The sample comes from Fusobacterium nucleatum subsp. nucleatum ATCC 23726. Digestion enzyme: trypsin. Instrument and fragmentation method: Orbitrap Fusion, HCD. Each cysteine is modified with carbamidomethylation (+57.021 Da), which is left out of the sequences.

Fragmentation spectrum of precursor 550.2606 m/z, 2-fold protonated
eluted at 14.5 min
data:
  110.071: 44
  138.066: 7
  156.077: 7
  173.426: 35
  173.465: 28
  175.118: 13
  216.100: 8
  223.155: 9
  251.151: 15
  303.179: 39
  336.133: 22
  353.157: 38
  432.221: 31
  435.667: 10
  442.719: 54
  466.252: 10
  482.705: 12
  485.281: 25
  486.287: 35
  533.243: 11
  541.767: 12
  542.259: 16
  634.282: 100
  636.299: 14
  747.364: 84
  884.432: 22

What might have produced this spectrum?
TNHLSDEQR
How sure: 99%

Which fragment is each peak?
175.118 [y1], 303.179 [y2], 432.221 [y3], 634.282 [y5], 747.364 [y6], 884.432 [y7], 442.719 [y7^2+], 216.100 [b2], 353.157 [b3], 336.133 [b3-NH3], 223.155 [internal HL-CO], 251.151 [internal HL], 110.071 [immonium H]

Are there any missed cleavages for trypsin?
Count: 0.

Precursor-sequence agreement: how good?
Calculation gives m/z 550.2600, hence an error of +1.1 ppm.

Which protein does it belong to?
MORN repeat protein (HMPREF0397_0588, D5RBK3), residues 248 to 256.